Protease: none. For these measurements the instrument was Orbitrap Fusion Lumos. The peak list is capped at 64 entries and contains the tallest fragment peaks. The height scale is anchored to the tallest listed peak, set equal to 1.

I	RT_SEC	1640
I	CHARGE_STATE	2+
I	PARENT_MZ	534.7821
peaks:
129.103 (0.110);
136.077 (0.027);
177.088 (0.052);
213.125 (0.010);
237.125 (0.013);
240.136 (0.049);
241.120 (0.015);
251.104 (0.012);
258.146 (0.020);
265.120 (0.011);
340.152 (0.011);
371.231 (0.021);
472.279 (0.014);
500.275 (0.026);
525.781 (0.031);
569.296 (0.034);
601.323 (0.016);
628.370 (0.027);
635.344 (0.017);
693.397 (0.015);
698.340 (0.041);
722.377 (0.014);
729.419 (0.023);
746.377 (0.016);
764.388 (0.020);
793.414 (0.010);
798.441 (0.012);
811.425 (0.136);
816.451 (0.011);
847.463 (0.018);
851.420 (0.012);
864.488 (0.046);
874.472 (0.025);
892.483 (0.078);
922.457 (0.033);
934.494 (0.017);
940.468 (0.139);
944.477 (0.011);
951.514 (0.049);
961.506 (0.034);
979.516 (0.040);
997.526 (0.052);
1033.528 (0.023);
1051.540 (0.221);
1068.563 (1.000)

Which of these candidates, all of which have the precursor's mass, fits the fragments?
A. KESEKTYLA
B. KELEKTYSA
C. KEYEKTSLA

B, i.e. KELEKTYSA.

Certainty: 0.99
Assignments: 177.088 -> y2 +SA, 340.152 -> y3 +Y, 569.296 -> y5 +KT, 698.340 -> y6 +E, 811.425 -> y7 +L, 940.468 -> y8 +E, 258.146 -> b2 +KE, 371.231 -> b3 +L, 500.275 -> b4 +E, 628.370 -> b5 +K, 729.419 -> b6 +T, 892.483 -> b7 +Y, 979.516 -> b8 +S, 793.414 -> y7-H2O, 922.457 -> y8-H2O, 240.136 -> b2-H2O, 241.120 -> b2-NH3, 874.472 -> b7-H2O, 961.506 -> b8-H2O, 472.279 -> a4, 864.488 -> a7, 951.514 -> a8, 525.781 -> precursor-H2O^2+, 1068.563 -> precursor, 136.077 -> immonium Y